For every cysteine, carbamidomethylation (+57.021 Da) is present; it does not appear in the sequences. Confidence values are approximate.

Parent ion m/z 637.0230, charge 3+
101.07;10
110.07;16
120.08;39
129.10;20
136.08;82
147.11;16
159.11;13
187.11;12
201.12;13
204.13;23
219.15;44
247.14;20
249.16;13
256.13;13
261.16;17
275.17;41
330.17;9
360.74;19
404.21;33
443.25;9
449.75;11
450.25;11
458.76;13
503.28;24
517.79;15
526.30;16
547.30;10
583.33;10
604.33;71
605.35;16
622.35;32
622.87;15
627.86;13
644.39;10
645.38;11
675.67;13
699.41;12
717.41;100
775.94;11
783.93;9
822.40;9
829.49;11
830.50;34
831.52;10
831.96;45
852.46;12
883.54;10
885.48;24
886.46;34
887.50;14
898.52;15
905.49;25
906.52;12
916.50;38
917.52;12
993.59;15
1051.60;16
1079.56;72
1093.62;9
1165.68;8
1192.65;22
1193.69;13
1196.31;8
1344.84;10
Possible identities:
1) VFLRQQGSYILTVEAGK (very high)
Calculated mass: 1908.0469 Da | Error: +0.1 ppm | Explained intensity: 63% | Bond coverage: 12 of 16 | Species: Homo sapiens | Observed mass: 1908.047 Da | Stretches of unproven order: L3-Q5, Q6-S8
Assignments:
717.41 y7
136.08 imm(Y)
1079.56 b9
604.33 y6
831.96 y15++
219.15 a2
275.17 y3
120.08 imm(F)
916.50 b8
830.50 y8
404.21 y4
905.49 y16++
503.28 y5
204.13 y2
1192.65 b10
247.14 b2
129.10 y1-H2O
147.11 y1
458.76 b8++
201.12 int TV
699.41 y7-H2O
187.11 y2-NH3
450.25 b8-H2O++ M+1
449.75 b8-H2O++
101.07 imm(Q)
644.39 b5
330.17 int TVE
443.25 int LTVE

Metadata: Material from Homo sapiens was analysed. Proteolysis: trypsin. Fragment ions were generated by HCD.